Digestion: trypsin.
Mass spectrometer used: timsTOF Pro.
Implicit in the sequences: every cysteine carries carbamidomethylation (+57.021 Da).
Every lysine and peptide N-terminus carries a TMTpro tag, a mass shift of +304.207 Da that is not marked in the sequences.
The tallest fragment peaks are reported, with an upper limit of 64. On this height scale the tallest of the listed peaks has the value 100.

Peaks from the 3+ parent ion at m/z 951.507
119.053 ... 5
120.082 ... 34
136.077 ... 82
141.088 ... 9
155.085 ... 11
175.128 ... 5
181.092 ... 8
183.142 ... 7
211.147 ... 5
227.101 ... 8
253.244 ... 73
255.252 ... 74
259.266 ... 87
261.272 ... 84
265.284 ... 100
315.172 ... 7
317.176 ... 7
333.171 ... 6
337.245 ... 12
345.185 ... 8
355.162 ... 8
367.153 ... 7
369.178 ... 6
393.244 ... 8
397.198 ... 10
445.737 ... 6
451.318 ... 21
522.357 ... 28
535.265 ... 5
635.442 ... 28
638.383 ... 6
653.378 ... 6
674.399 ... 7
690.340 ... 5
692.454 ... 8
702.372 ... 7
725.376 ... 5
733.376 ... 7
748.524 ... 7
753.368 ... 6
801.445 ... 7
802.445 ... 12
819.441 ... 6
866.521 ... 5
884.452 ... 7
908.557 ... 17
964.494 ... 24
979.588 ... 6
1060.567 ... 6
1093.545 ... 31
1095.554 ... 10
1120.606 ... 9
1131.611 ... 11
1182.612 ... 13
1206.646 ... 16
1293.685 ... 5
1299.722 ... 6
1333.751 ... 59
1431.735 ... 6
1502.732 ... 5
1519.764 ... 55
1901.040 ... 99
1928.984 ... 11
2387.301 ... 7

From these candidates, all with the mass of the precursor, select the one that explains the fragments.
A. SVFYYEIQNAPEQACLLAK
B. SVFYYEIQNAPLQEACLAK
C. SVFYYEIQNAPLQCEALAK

A

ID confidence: near certain
Assigned peaks:
136.077	immonium Y
1333.751	y9
1519.764	b10
120.082	immonium F
1093.545	b6
635.442	y3
522.357	y2
964.494	b5
451.318	y1
908.557	y5
1206.646	b7
355.162	int PEQ
748.524	y4
801.445	b4
1431.735	b9-NH3
638.383	b3
979.588	y6
1502.732	b10-NH3